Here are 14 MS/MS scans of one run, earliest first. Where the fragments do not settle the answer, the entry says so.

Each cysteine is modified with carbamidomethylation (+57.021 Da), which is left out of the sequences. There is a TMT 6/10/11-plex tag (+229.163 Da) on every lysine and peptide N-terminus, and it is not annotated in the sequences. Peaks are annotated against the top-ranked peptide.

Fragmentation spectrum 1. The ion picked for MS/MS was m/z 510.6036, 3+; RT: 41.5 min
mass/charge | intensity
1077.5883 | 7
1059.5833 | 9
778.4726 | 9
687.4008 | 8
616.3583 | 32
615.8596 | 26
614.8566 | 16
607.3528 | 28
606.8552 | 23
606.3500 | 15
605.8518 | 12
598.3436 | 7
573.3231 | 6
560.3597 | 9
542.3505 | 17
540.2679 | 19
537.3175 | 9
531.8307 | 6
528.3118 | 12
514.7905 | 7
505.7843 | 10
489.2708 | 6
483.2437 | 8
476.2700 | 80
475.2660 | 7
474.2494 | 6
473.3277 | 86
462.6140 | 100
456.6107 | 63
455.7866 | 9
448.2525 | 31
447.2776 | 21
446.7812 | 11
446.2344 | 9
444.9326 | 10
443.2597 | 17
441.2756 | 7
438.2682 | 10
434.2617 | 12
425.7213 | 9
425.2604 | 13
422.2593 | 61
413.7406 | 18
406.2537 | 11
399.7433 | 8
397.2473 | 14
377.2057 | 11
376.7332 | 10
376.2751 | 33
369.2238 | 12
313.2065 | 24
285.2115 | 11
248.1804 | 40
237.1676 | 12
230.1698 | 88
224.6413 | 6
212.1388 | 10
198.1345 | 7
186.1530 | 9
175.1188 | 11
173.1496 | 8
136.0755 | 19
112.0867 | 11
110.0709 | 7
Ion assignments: 112.0867 Imm-R-NH3, 136.0755 Imm-Y, 230.1698 tag ion, 237.1676 y2++, 376.2751 y1+, 377.2057 b1+, 446.7812 y6-H3PO4++, 473.3277 y2+, 476.2700 b2-CH4SO+, 489.2708 precursor-CH4SO+++, 528.3118 y7-H3PO4++, 540.2679 b2+, 542.3505 y3-H3PO4+, 573.3231 b3-CH4SO+
Proposed sequence: M[Oxidation]YPPRS[Phospho]PK (confidence 98%)

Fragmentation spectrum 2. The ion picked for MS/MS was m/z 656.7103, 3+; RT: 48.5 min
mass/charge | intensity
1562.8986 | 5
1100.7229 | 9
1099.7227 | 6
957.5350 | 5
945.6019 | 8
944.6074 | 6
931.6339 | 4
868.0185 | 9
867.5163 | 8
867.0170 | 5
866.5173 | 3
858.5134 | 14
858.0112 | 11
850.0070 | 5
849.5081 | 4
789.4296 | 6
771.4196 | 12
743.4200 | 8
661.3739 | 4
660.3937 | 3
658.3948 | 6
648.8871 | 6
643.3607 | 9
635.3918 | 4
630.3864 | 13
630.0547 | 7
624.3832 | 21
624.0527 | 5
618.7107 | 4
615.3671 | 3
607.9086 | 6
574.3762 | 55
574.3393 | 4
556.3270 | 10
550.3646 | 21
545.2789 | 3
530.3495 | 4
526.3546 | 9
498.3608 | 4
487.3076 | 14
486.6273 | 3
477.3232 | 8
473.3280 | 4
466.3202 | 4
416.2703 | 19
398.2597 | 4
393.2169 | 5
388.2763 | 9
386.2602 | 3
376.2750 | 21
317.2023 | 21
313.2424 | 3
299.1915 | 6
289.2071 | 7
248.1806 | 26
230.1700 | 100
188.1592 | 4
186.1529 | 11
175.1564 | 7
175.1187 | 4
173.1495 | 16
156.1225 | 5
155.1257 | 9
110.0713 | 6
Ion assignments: 230.1700 tag ion, 289.2071 a1+, 317.2023 b1+, 376.2750 y1+, 388.2763 a2+, 398.2597 b2-H2O+, 416.2703 b2+, 466.3202 y4++, 477.3232 y2+, 487.3076 b3+, 526.3546 int. PAK, 550.3646 y6++, 556.3270 b4-H2O+, 574.3393 b4+, 574.3762 y3+, 624.0527 precursor-H3PO4+++, 643.3607 b5-H3PO4+, 648.8871 b9-H3PO4++, 771.4196 b6-H3PO4+, 931.6339 y4+, 1099.7227 y6+, 1100.7229 y6+ isotope
Proposed sequence: SVASS[Phospho]QPAKPTK (confidence 90%); alternatively SVAS[Phospho]SQPAKPTK (confidence 10%)
Same sequence; the site is what is uncertain.

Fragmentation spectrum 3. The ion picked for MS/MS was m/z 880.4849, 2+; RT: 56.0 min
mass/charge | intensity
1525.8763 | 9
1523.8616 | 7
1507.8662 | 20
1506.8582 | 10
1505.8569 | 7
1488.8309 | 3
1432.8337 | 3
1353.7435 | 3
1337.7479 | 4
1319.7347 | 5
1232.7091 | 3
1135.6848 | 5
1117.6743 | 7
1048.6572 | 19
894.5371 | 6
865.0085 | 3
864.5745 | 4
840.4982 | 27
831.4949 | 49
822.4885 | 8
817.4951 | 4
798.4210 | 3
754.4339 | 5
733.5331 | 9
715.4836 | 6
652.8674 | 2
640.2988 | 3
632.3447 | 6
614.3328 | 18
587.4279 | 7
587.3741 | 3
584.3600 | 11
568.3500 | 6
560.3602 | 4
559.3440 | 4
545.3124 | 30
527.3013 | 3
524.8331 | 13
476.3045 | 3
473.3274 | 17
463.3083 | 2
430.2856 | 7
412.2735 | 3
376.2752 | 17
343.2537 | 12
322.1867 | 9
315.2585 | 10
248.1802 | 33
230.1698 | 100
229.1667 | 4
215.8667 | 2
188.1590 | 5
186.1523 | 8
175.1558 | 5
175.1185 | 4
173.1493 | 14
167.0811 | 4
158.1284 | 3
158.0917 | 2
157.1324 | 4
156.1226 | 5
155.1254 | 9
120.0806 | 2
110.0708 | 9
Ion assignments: 230.1698 tag ion, 315.2585 a1+, 343.2537 b1+, 376.2752 y1+, 412.2735 b2-H2O+, 430.2856 b2+, 476.3045 y4++, 524.8331 y5++, 527.3013 b3-H2O+, 545.3124 b3+, 559.3440 y6-H3PO4++, 614.3328 b4-H3PO4+, 733.5331 y2+, 798.4210 b6-H3PO4+, 831.4949 precursor-H3PO4++, 864.5745 y3+, 1048.6572 y5+, 1117.6743 y6-H3PO4+, 1232.7091 y7-H3PO4+, 1319.7347 y8-H3PO4+
Proposed sequence: LSDS[Phospho]PSMKK (confidence 99%)

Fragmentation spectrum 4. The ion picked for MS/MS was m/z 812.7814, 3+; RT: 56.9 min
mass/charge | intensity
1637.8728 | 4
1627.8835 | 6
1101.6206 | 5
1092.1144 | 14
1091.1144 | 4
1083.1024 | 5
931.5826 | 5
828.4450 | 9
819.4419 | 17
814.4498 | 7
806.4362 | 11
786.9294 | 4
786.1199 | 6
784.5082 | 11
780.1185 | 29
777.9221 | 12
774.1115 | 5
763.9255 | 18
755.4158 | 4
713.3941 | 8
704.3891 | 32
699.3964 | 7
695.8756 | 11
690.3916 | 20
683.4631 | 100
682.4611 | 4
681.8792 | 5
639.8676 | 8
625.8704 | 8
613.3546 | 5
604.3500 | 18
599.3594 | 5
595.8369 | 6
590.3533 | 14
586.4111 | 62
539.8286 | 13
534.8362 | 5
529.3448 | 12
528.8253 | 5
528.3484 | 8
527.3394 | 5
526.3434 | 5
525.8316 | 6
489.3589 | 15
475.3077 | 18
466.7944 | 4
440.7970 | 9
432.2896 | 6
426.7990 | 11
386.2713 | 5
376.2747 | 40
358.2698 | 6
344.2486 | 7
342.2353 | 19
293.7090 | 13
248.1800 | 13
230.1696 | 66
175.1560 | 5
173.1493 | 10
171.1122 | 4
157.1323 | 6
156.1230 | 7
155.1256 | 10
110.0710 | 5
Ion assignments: 110.0710 Imm-H, 230.1696 tag ion, 293.7090 y3++, 342.2353 y4++, 376.2747 y1+, 386.2713 b1+, 440.7970 b3++, 475.3077 b4-H3PO4++, 489.3589 y2+, 539.8286 b5-H3PO4++, 586.4111 y3+, 604.3500 b6-H3PO4++, 639.8676 b7-H3PO4++, 683.4631 y4+, 704.3891 b8-H3PO4++, 777.9221 b9-H3PO4++, 780.1185 precursor-H3PO4+++, 784.5082 y5+, 828.4450 b10-H3PO4++, 931.5826 y6+
Proposed sequence: RKHS[Phospho]EEAEFTPPLK (confidence 99%)

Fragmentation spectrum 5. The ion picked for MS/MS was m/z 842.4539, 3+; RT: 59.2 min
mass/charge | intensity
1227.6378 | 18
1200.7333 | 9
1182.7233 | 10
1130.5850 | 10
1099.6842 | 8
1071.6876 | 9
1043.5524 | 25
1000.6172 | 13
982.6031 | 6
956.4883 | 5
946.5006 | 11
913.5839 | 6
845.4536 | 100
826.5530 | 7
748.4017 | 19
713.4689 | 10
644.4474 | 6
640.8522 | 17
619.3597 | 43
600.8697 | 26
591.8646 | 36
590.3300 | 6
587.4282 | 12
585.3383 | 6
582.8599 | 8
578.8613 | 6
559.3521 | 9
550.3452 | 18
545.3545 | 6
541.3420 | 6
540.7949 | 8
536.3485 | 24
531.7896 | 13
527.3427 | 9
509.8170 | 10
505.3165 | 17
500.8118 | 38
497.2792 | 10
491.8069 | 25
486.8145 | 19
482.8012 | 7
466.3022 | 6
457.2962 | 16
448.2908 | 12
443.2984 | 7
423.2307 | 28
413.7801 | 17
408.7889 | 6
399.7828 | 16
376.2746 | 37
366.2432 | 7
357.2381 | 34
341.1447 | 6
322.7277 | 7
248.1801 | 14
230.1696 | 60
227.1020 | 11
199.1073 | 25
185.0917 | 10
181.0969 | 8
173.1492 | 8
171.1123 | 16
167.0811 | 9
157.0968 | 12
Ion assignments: 157.0968 int. PS-CO, 167.0811 int. PS-H2O, 171.1123 int. TP-CO, 181.0969 int. TP-H2O, 185.0917 int. PS, 199.1073 int. TP, 227.1020 int. PE, 230.1696 tag ion, 322.7277 b2++, 341.1447 int. PEN, 357.2381 b3-H3PO4++, 376.2746 y1+, 413.7801 b4-H3PO4++, 423.2307 y5++, 457.2962 b5-H3PO4++, 497.2792 b5-H2O++, 500.8118 b6-H3PO4++, 505.3165 y2+, 540.7949 b6-H2O++, 550.3452 b7-H3PO4++, 587.4282 b1+, 590.3300 b7-H2O++, 600.8697 b8-H3PO4++, 619.3597 y3+, 640.8522 b8-H2O++, 644.4474 b2+, 713.4689 b3-H3PO4+, 748.4017 y4+, 826.5530 b4-H3PO4+, 845.4536 y5+, 913.5839 b5-H3PO4+, 946.5006 y6+, 1000.6172 b6-H3PO4+, 1043.5524 y7+, 1099.6842 b7-H3PO4+, 1130.5850 y8+, 1200.7333 b8-H3PO4+, 1227.6378 y9+
Proposed sequence: KGS[Phospho]LSSVTPSPTPENEK (confidence 90%)

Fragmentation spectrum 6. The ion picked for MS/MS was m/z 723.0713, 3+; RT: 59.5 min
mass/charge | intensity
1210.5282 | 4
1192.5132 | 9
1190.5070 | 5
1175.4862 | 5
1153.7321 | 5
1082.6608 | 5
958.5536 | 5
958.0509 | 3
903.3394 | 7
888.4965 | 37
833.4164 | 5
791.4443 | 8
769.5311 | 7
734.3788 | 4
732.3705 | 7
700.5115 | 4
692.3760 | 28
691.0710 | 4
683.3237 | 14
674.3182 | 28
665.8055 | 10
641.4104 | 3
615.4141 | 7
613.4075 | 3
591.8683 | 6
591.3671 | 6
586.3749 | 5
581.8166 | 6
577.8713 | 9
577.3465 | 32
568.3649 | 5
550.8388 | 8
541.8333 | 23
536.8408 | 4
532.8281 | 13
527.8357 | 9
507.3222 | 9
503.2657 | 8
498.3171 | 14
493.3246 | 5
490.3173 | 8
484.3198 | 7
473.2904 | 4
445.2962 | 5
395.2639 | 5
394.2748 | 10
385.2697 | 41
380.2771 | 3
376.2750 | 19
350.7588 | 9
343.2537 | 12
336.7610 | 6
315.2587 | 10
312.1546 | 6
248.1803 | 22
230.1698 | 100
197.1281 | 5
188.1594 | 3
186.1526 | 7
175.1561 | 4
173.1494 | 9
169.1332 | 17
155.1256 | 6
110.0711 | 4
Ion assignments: 230.1698 tag ion, 312.1546 int. PVD, 315.2587 a1+, 343.2537 b1+, 350.7588 b2++, 376.2750 y1+, 385.2697 b3-H3PO4++, 473.2904 y2-NH3+, 490.3173 y2+, 498.3171 b5-H3PO4++, 541.8333 b6-H3PO4++, 577.3465 y3+, 581.8166 b6-H2O++, 591.3671 b7-H3PO4++, 591.8683 b7-H3PO4++ isotope, 692.3760 y4+, 700.5115 b2+, 769.5311 b3-H3PO4+, 791.4443 y5+, 888.4965 y6+, 1082.6608 b6-H3PO4+
Proposed sequence: IKS[Phospho]PESVPVDSNK (confidence 90%); alternatively IKSPES[Phospho]VPVDSNK (confidence 5%)
Same sequence; the site is what is uncertain.

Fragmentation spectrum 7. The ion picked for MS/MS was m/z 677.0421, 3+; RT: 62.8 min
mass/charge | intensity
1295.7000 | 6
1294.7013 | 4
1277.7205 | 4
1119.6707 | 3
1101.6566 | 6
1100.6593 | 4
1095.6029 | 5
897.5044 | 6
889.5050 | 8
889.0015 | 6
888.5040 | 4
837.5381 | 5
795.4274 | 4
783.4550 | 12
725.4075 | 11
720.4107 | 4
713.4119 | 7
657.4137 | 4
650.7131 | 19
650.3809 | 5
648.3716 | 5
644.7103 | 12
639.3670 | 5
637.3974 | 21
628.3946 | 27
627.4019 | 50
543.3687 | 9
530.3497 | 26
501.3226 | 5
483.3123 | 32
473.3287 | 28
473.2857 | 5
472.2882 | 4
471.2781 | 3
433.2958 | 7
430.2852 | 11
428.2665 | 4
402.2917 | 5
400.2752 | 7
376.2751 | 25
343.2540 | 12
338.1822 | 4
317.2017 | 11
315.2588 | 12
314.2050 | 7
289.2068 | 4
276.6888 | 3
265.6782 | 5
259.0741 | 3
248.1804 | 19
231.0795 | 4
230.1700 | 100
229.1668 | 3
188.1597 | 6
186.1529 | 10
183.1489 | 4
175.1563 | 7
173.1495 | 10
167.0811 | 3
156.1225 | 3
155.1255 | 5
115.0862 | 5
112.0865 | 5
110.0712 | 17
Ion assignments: 112.0865 Imm-R-NH3, 230.1700 tag ion, 265.6782 y3++, 314.2050 y4++, 315.2588 a1+, 343.2540 b1+, 376.2751 y1+, 400.2752 b2+, 433.2958 y2+, 473.3287 a3+, 483.3123 b3-H2O+, 501.3226 b3+, 530.3497 y3+, 627.4019 y4+, 837.5381 y6+
Proposed sequence: IGTPT[Phospho]RPCPLPPGK (confidence 75%); alternatively IGT[Phospho]PTRPCPLPPGK (confidence 25%)
Same sequence; the site is what is uncertain.

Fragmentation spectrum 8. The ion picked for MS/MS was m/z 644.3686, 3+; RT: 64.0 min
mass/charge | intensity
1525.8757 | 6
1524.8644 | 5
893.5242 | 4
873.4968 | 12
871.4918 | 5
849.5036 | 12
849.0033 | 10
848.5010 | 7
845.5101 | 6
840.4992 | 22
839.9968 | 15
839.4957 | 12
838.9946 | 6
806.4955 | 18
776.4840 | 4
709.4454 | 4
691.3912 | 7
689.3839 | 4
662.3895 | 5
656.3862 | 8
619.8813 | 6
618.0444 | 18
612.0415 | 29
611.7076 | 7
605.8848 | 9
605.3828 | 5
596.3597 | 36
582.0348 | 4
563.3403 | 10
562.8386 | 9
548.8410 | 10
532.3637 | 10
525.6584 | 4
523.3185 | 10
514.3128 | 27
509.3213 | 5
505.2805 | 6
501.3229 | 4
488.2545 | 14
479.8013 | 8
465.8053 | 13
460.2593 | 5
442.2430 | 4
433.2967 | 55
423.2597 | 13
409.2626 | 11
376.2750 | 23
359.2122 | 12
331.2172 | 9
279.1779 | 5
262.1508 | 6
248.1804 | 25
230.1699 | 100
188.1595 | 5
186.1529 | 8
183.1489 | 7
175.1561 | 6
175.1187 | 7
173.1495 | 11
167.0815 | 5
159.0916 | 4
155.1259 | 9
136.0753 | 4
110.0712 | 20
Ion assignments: 136.0753 Imm-Y, 230.1699 tag ion, 331.2172 a1+, 359.2122 b1+, 376.2750 y1+, 423.2597 b3++, 433.2967 y2+, 460.2593 a2+, 479.8013 b4++, 488.2545 b2+, 514.3128 b5-H3PO4++, 562.8386 b6-H3PO4++, 563.3403 b6-H3PO4++ isotope, 596.3597 y3+, 611.7076 precursor-H3PO4+++, 709.4454 y4+, 806.4955 y5+, 845.5101 b3+
Proposed sequence: EEKIS[Phospho]PIYGK (confidence 99%)

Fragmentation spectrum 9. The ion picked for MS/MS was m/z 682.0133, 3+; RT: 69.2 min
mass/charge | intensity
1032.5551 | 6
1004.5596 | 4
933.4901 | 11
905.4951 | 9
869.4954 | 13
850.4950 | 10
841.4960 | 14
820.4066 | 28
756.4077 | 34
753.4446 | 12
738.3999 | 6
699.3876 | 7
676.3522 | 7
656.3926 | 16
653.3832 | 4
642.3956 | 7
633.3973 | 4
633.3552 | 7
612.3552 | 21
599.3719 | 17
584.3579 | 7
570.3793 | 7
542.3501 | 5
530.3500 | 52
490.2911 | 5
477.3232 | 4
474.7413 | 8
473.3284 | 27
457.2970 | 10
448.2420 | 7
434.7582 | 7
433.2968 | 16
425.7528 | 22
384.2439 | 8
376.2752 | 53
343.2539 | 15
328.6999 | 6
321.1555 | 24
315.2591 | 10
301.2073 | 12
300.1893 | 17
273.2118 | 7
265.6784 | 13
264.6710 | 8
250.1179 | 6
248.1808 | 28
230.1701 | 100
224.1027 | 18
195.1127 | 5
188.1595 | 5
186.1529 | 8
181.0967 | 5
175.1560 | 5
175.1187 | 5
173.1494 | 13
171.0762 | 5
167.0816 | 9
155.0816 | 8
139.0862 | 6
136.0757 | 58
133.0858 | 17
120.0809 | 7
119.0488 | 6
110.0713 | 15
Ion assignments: 136.0757 Imm-Y, 155.0816 int. PG, 195.1127 int. PP, 230.1701 tag ion, 265.6784 y3++, 273.2118 a1+, 300.1893 y4-H3PO4++, 301.2073 b1+, 328.6999 y5-H3PO4++, 376.2752 y1+, 384.2439 b2-CH4SO+, 425.7528 y7-H3PO4++, 433.2968 y2+, 448.2420 b2+, 474.7413 y7++, 530.3500 y3+, 599.3719 y4-H3PO4+, 612.3552 b4-CH4SO+, 656.3926 y5-H3PO4+, 676.3522 b4+, 699.3876 b5-CH4SO+, 753.4446 y6-H3PO4+, 756.4077 b6-CH4SO+, 820.4066 b6+, 850.4950 y7-H3PO4+, 869.4954 b7-CH4SO+, 905.4951 a7+, 933.4901 b7+, 1032.5551 b8-CH4SO+
Proposed sequence: AM[Oxidation]LDSGIYPPGS[Phospho]PGK (confidence 99%)

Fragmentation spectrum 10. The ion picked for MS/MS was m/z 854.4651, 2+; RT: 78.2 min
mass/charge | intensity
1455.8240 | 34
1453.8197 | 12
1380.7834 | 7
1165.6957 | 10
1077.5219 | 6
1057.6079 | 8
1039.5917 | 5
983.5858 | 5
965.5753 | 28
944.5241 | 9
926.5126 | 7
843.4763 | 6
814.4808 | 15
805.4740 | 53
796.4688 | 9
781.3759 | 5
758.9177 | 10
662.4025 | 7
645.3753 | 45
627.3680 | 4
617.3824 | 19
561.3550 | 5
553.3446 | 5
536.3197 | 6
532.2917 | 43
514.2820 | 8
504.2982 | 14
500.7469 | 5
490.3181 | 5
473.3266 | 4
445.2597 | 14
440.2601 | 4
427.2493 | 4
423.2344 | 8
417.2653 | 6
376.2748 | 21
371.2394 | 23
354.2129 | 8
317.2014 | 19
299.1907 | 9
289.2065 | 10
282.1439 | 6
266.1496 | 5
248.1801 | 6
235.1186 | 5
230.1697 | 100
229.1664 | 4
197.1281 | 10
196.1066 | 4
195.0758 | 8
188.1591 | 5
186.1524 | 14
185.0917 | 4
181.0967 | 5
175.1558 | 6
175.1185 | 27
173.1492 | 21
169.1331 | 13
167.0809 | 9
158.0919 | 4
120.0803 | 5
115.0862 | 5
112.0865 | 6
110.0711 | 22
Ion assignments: 112.0865 Imm-R-NH3, 158.0919 y1-NH3+, 169.1331 int. PV-CO, 175.1185 y1+, 197.1281 int. PV, 230.1697 tag ion, 289.2065 a1+, 317.2014 b1+, 354.2129 y3-NH3+, 371.2394 y3+, 417.2653 a2+, 427.2493 b2-H2O+, 440.2601 y4-H3PO4+, 445.2597 b2+, 504.2982 a3+, 514.2820 b3-H2O+, 532.2917 b3+, 553.3446 y5-H3PO4+, 617.3824 a4+, 627.3680 b4-H2O+, 645.3753 b4+, 805.4740 precursor-H3PO4++, 843.4763 b6+, 926.5126 b7-H2O+, 944.5241 b7+, 965.5753 y9-H3PO4+, 1039.5917 b8-H2O+, 1057.6079 b8+, 1165.6957 y11-H3PO4+
Proposed sequence: SQSLPTTLLS[Phospho]PVR (confidence 99%)

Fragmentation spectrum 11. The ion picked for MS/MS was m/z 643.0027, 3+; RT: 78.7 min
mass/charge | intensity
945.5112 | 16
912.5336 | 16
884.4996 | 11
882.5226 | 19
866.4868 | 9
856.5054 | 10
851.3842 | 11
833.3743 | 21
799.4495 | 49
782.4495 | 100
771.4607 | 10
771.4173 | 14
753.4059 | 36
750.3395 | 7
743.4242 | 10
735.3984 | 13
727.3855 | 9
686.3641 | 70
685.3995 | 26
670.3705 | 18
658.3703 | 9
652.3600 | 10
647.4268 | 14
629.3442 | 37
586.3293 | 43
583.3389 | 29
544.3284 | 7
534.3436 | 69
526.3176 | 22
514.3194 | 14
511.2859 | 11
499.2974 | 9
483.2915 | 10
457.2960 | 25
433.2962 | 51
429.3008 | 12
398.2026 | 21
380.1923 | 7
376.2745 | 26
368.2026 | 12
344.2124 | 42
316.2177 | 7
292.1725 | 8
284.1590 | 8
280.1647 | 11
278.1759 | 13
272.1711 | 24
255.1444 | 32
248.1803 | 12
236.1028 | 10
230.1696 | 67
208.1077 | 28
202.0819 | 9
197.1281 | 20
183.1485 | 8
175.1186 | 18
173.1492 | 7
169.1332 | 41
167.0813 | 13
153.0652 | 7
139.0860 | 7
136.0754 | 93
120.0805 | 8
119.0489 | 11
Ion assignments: 136.0754 Imm-Y, 169.1332 int. PV-CO, 175.1186 y1+, 197.1281 int. PV, 202.0819 int. SN, 230.1696 tag ion, 255.1444 y2-NH3+, 272.1711 y2+, 284.1590 int. PVS, 316.2177 a1+, 344.2124 b1+, 398.2026 int. PVSN, 429.3008 a2+, 457.2960 b2+, 499.2974 y4+, 511.2859 int. PVSNI, 526.3176 b3-H3PO4+, 583.3389 b4-H3PO4+, 586.3293 y5+, 670.3705 b5-H3PO4+, 685.3995 y6+, 750.3395 b5-H2O+, 771.4173 b6-H3PO4+, 782.4495 y7+, 851.3842 b6-H2O+, 884.4996 b7-H3PO4+, 945.5112 y8+
Proposed sequence: NLS[Phospho]GSTLYPVSNIPR (confidence 85%); alternatively NLSGS[Phospho]TLYPVSNIPR (confidence 10%)
Same sequence; the site is what is uncertain.

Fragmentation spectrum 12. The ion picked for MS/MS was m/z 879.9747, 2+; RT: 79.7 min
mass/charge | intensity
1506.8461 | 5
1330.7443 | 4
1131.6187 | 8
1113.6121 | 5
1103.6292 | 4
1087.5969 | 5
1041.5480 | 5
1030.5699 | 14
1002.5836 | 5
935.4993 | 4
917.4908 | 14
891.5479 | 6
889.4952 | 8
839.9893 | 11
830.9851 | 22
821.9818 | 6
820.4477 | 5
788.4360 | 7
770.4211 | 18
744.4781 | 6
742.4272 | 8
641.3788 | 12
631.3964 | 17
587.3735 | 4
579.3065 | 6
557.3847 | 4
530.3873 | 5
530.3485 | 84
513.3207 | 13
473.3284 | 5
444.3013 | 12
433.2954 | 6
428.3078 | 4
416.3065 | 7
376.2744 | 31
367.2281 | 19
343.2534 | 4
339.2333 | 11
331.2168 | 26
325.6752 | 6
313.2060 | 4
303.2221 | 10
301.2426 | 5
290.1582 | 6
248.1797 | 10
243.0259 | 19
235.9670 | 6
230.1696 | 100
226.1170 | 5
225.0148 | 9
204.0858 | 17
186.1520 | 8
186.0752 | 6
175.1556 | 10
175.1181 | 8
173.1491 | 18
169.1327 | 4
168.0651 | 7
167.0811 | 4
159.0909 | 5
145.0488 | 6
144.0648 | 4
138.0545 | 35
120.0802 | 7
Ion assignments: 120.0802 Imm-F, 230.1696 tag ion, 303.2221 a1+, 331.2168 b1+, 376.2744 y1+, 416.3065 a2+, 433.2954 y2+, 444.3013 b2+, 513.3207 b3-H3PO4+, 530.3485 y3+, 631.3964 y4+, 641.3788 b4-H3PO4+, 744.4781 y5+, 770.4211 b5-H3PO4+, 830.9851 precursor-H3PO4++, 891.5479 y6+, 917.4908 b6-H3PO4+, 1002.5836 y7-H2O+, 1030.5699 b7-H3PO4+, 1131.6187 b8-H3PO4+, 1330.7443 y10-H3PO4+
Proposed sequence: TIS[Phospho]QEFLTPGK (confidence 99%)

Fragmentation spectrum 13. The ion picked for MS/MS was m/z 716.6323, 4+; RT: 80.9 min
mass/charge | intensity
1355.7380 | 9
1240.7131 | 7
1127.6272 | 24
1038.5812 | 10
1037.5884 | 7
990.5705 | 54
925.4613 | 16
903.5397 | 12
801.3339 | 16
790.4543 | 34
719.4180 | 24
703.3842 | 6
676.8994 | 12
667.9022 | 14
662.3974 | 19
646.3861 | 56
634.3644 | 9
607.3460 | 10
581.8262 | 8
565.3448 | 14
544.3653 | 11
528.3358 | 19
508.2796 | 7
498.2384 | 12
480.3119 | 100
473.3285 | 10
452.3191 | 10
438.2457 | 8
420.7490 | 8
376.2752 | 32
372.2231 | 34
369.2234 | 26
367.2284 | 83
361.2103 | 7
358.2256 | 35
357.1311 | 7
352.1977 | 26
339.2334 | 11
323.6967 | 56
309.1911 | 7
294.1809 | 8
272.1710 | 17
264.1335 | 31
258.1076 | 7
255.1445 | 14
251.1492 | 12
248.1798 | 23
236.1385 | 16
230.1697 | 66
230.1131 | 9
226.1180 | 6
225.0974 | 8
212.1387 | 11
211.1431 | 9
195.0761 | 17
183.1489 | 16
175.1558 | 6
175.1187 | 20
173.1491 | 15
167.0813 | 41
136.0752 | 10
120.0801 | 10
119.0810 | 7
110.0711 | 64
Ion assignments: 110.0711 Imm-H, 175.1187 y1+, 183.1489 int. LP-CO, 211.1431 int. LP, 225.0974 int. HS, 226.1180 int. AGP, 230.1131 int. TQ, 230.1697 tag ion, 251.1492 int. LH, 255.1445 y2-NH3+, 258.1076 int. QE, 272.1710 y2+, 294.1809 int. PPV, 323.6967 b4-H3PO4++, 339.2334 a1+, 352.1977 y3-NH3+, 367.2284 b1+, 369.2234 y3+, 372.2231 b5-H3PO4++, 420.7490 b6-H3PO4++, 452.3191 a2+, 480.3119 b2+, 565.3448 y5+, 646.3861 b4-H3PO4+, 662.3974 y6+, 719.4180 y7+, 790.4543 y8+, 903.5397 y9+, 990.5705 y10+, 1127.6272 y11+, 1240.7131 y12+, 1355.7380 y13+
Proposed sequence: HLPS[Phospho]PPLTQEVDLHSIAGPPVPPR (confidence 99%)

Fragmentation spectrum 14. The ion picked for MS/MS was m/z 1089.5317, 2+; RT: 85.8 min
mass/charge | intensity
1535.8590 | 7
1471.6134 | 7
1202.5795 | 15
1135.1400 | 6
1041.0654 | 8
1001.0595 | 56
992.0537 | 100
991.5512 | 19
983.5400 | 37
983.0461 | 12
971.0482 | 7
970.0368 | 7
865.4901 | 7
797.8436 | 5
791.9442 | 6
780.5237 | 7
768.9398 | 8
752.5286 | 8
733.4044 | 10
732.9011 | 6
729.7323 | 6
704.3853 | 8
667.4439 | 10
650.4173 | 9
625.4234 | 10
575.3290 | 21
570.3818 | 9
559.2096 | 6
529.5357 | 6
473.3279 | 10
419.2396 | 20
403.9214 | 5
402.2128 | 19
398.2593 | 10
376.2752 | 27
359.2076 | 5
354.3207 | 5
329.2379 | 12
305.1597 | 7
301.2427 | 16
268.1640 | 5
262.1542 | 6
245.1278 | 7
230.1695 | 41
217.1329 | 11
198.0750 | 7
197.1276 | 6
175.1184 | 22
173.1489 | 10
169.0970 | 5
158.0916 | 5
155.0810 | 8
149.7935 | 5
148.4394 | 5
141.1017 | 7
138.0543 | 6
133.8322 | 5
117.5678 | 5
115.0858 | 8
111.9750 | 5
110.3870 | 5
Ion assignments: 158.0916 y1-NH3+, 175.1184 y1+, 230.1695 tag ion, 301.2427 a1+, 305.1597 y2-NH3+, 329.2379 b1+, 398.2593 b2-H3PO4+, 402.2128 y3-NH3+, 419.2396 y3+, 575.3290 y5+, 667.4439 b4-H3PO4+, 780.5237 b5-H3PO4+, 1202.5795 y12-H3PO4+
Proposed sequence: VS[Phospho]IRLPSTS[Phospho]GSEGVPFR (confidence 30%); alternatively VS[Phospho]IRLPSTSGS[Phospho]EGVPFR (confidence 25%); alternatively VS[Phospho]IRLPS[Phospho]TSGSEGVPFR (confidence 25%); alternatively VS[Phospho]IRLPST[Phospho]SGSEGVPFR (confidence 20%)
Same sequence; the site is what is uncertain.

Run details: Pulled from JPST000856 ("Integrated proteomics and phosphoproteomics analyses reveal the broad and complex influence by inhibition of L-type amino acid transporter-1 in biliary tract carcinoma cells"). organism=Homo sapiens. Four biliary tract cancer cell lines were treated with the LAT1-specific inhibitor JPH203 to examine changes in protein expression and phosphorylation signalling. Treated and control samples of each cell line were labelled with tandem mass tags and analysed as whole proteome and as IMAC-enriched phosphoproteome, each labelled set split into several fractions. Digestion: trypsin. The experiment used Q Exactive as its mass spectrometer.